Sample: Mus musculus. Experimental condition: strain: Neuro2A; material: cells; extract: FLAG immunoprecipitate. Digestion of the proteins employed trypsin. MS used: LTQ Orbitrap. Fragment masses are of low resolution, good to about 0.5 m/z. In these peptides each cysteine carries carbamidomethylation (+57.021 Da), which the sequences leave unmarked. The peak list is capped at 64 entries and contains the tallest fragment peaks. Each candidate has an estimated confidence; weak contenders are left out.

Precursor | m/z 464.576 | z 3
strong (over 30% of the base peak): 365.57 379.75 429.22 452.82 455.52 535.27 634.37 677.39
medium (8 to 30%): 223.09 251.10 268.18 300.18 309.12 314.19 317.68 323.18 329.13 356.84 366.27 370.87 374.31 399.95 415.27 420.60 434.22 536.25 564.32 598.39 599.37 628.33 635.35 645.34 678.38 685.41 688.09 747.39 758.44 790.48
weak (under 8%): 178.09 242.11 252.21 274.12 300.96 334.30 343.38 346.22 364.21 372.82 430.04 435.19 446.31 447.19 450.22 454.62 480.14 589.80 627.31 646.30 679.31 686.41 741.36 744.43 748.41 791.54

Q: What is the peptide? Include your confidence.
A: QKDCIIVTCVR
Match confidence: almost certain
Runners-up: none close

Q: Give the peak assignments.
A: 634.37 -> y(5); 535.27 -> y(4); 379.75 -> b(6)(2+); 429.22 -> b(7)(2+); 317.68 -> y(5)(2+); 635.35 -> y(5) iso1; 434.22 -> y(3); 645.34 -> b(5); 370.87 -> b(6)-18(2+); 374.31 -> y(6)(2+); 536.25 -> y(4) iso1; 747.39 -> y(6); 323.18 -> b(5)(2+); 758.44 -> b(6); 268.18 -> y(4)(2+); 314.19 -> b(5)-18(2+); 646.30 -> b(5) iso1; 748.41 -> y(6) iso1; 274.12 -> y(2); 435.19 -> y(3) iso1; 627.31 -> b(5)-18

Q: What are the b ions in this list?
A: b5, b6 and b7.

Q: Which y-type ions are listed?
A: y2, y3, y4, y5 and y6.